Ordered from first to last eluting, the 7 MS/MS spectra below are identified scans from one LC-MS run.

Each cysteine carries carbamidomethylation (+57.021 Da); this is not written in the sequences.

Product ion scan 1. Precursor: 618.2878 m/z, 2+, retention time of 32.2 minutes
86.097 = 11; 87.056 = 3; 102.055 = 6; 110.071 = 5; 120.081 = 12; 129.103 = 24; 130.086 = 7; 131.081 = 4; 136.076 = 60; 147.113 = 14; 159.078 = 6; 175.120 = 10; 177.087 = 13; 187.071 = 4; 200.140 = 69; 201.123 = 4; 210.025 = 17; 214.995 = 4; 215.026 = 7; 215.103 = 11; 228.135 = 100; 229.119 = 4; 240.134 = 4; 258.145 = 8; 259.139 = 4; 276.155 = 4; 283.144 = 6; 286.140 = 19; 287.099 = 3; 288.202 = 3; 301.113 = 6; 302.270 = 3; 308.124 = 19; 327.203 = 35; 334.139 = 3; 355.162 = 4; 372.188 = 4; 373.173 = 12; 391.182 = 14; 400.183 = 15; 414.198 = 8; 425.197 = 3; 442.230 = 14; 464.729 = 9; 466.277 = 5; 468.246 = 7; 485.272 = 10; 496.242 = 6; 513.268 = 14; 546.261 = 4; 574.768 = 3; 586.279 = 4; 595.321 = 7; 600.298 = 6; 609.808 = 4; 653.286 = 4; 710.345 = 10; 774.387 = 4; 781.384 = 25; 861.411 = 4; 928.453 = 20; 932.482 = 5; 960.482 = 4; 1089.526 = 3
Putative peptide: SGYFADEYRK
Probability: 0.99
Modified residues: none
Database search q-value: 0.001
Protein match: Uncharacterized protein (Esi_0177_0008, D7FN77)
Peak identities:
102.06: imm. E
120.08: imm. F
129.10: y1-H2O
130.09: y1-NH3
136.08: imm. Y
147.11: y1
308.12: b3
334.14: FAD internal
464.73: y7²⁺
466.28: y3
546.26: y8²⁺
574.77: y9²⁺
595.32: y4
710.35: y5
781.38: y6
928.45: y7

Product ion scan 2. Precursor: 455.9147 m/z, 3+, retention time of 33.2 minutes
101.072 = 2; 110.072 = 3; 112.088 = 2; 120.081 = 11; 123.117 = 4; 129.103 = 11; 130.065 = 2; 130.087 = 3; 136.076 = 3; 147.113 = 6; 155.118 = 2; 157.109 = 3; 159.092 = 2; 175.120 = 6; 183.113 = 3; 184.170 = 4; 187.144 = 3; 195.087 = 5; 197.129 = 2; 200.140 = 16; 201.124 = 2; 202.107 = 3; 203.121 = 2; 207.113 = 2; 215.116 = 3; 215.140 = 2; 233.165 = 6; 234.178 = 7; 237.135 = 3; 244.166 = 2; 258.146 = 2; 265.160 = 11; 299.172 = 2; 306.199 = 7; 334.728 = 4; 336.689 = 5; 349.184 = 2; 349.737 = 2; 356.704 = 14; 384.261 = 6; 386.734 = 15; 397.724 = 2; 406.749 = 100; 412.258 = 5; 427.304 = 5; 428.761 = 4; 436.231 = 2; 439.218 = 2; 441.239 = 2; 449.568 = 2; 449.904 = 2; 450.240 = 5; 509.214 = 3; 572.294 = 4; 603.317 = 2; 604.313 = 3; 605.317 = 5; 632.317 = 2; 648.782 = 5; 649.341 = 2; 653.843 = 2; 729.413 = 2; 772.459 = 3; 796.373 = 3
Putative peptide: RPWTPRPGGWR
Probability: 0.90
Modified residues: none
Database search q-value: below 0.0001
Protein match: Carotenoid oxygenase (Esi_0023_0168, D8LJ08)
Peak identities:
112.09: imm. R-NH3
157.11: y1-H2O
159.09: imm. W
175.12: y1
237.14: b2-NH3
397.72: b6²⁺
449.90: prec-H2O³⁺
450.24: prec-NH3³⁺
572.29: y5
605.32: y10²⁺

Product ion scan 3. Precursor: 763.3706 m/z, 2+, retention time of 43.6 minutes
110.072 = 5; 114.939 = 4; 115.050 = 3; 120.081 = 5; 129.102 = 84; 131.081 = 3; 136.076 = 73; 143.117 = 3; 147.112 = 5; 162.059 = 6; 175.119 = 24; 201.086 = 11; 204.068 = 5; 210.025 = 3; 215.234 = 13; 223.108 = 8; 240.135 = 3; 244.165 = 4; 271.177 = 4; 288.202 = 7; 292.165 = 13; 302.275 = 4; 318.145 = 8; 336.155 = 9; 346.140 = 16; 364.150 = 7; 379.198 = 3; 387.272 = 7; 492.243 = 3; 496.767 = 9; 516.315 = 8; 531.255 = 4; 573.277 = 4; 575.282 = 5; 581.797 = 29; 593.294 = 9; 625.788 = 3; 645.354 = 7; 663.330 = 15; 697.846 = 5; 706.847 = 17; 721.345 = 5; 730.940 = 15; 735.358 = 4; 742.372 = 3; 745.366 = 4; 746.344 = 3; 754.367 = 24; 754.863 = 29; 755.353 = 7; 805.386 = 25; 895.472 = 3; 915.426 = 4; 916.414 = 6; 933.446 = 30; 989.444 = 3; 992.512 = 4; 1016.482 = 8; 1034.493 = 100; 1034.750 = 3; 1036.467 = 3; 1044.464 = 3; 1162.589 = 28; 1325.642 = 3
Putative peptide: (+42.01)-ASYKTQCEEVLR
Probability: 0.99
Modified residues: acetylation on the N-terminus
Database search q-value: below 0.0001
Protein match: YbjN domain-containing protein (Esi_0133_0037, D7FJD8)
Peak identities:
136.08: imm. Y
175.12: y1
201.09: b2
271.18: y2-NH3
288.20: y2
292.17: YK internal
336.16: a3
346.14: b3-H2O
364.15: b3
379.20: SYK internal
387.27: y3
492.24: b4
516.32: y4
573.28: y9-NH3²⁺
575.28: b5-H2O
581.80: y9²⁺
593.29: b5
645.35: y5
663.33: y10²⁺
697.85: y11-H2O²⁺
706.85: y11²⁺
721.35: b6
754.37: prec-H2O²⁺
754.86: prec-NH3²⁺
805.39: y6
915.43: y7-H2O
916.41: y7-NH3
933.45: y7
1016.48: y8-H2O
1034.49: y8
1162.59: y9
1325.64: y10

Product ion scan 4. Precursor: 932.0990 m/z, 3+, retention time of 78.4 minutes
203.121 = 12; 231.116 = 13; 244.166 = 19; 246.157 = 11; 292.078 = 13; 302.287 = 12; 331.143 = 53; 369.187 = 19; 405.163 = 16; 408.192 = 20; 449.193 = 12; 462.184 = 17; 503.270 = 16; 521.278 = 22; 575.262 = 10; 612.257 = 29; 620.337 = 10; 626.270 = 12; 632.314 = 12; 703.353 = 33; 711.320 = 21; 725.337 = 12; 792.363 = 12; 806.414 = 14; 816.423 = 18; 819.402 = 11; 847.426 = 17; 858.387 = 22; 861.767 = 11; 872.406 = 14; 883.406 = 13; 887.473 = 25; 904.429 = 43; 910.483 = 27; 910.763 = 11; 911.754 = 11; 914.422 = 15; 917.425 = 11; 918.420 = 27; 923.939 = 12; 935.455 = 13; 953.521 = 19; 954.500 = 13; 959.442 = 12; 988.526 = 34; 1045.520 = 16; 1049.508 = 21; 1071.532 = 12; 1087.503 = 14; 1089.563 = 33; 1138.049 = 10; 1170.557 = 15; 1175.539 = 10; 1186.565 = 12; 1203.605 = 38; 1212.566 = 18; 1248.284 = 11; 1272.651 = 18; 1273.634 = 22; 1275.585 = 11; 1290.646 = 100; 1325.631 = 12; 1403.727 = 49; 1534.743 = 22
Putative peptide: FPTVNQANHCWNLYNEWVLCTK
Probability: 0.90
Modified residues: only the fixed ones
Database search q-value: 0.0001
Protein match: Cytochrome c oxidase subunit 6b (COX6b, D8LG10)
Peak identities:
408.19: y3
503.27: y4-H2O
521.28: y4
620.34: y5
806.41: y6
935.46: y7
1049.51: y8
1175.54: y18²⁺
1212.57: y9
1275.59: y20²⁺
1325.63: y10

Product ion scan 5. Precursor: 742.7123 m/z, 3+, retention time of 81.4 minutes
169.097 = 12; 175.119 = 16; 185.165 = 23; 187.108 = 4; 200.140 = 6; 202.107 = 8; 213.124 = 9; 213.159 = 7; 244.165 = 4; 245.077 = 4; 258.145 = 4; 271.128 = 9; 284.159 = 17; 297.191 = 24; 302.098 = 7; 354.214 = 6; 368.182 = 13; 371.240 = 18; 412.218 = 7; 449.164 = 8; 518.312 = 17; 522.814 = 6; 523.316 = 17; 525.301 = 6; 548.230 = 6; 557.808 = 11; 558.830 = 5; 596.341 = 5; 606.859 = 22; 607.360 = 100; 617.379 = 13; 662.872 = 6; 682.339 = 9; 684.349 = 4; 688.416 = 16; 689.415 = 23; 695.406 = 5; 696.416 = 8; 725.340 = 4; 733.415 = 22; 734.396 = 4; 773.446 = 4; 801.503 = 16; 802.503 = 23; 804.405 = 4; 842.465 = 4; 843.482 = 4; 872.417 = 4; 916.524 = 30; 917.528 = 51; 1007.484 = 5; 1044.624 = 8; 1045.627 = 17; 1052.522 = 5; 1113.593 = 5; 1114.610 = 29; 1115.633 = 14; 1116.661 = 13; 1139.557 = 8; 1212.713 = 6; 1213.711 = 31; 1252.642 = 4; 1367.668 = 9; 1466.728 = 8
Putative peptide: IVDEGFVVDLSTFDGKDELK
Probability: 0.90
Modified residues: none
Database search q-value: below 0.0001
Protein match: Tyrosine--tRNA ligase (Esi_0053_0006, D8LPN5)
Peak identities:
185.17: a2
213.16: b2
804.41: y7
1007.48: y18²⁺
1052.52: y9
1139.56: y10
1252.64: y11
1367.67: y12
1466.73: y13

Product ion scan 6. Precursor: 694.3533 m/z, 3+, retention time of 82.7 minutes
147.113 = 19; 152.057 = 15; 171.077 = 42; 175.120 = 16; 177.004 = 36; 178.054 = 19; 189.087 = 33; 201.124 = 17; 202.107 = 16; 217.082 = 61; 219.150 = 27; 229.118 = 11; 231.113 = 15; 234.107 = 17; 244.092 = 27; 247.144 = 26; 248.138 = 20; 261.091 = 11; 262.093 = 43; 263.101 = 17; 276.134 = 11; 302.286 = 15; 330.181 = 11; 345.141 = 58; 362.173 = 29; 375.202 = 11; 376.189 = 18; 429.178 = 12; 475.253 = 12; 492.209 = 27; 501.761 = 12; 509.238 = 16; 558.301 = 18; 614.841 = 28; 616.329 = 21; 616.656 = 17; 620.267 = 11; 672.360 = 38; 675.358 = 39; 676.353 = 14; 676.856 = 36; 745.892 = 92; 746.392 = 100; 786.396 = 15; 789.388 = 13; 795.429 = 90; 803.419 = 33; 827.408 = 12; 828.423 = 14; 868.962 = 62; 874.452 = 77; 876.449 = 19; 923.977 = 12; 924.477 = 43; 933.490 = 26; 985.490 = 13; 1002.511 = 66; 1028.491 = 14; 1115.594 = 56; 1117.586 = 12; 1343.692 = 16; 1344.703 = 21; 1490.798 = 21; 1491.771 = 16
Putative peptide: TDQFVFDILQAQGRWEK
Probability: 0.99
Modified residues: none
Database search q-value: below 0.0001
Protein match: NAD(P)-binding domain-containing protein (Esi_0159_0056, D7FLF1)
Peak identities:
147.11: y1
189.09: a2
201.12: DI-CO internal
217.08: b2
219.15: FV-CO internal
229.12: DI internal
244.09: DQ internal
247.14: FV internal
248.14: QF-CO internal
263.10: FD internal
276.13: QF internal
345.14: b3
362.17: VFD internal
375.20: QFV internal
376.19: FDI internal
475.25: VFDI internal
492.21: b4
501.76: y8²⁺
509.24: FVFD internal
558.30: y9²⁺
614.84: y10²⁺
672.36: y11²⁺
675.36: y5
745.89: y12²⁺
746.39: y12²⁺ iso1
786.40: y6-NH3
795.43: y13²⁺
803.42: y6
868.96: y14²⁺
874.45: y7
923.98: y15-H2O²⁺
924.48: y15-NH3²⁺
985.49: y8-NH3
1002.51: y8
1115.59: y9

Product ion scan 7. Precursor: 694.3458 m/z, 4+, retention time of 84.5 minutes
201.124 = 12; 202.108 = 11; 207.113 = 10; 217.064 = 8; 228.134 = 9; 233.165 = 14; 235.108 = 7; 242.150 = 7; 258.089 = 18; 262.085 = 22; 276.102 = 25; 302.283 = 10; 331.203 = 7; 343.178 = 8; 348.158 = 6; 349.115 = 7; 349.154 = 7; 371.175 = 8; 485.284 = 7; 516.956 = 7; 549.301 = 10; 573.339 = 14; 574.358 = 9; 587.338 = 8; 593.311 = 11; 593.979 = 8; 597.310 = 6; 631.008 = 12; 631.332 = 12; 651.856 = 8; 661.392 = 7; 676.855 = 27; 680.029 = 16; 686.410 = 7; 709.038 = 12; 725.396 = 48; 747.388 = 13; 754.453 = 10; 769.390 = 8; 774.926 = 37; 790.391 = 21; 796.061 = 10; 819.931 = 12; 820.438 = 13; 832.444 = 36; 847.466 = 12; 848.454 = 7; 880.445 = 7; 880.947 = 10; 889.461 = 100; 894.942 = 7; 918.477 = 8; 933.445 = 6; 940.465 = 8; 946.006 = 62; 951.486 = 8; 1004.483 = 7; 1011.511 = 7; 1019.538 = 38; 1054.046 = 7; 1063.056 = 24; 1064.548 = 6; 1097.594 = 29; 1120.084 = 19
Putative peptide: GMSIM(+15.99)NSFINDVFERVAGESGKLTR
Probability: 0.99
Modified residues: oxidation on M5
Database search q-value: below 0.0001
Protein match: Histone H2B (Esi_0037_0094, D7FWI8)
Peak identities:
201.12: SI internal
207.11: SF-CO internal
228.13: IN internal
235.11: SF internal
258.09: b3-H2O
262.09: M(+15.99)N internal
276.10: b3
331.20: y6²⁺
348.16: SIM(+15.99) internal
349.12: M(+15.99)NS internal
371.18: b4-H2O
516.96: y14³⁺
574.36: y5
587.34: y11²⁺
593.31: y16³⁺
631.01: y17³⁺
651.86: y12²⁺
661.39: y6
680.03: y18³⁺
709.04: y19³⁺
725.40: y13²⁺
774.93: y14²⁺
796.06: y21³⁺
832.44: y15²⁺
847.47: y8
880.45: y16-H2O²⁺
880.95: y16-NH3²⁺
889.46: y16²⁺
933.45: b9-CH4SO
946.01: y17²⁺
1019.54: y18²⁺
1054.05: y19-H2O²⁺
1063.06: y19²⁺
1120.08: y20²⁺

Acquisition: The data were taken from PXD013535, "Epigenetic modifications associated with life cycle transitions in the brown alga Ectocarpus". Taxonomy: Ectocarpus siliculosus. Experimental condition: strain: Ec32; material: histones from isolated nuclei; extract: acid-extracted histones, SDS-PAGE gel band, protease digest. Enzymatic digestion was performed using trypsin. Acquired on Q Exactive HF-X with HCD.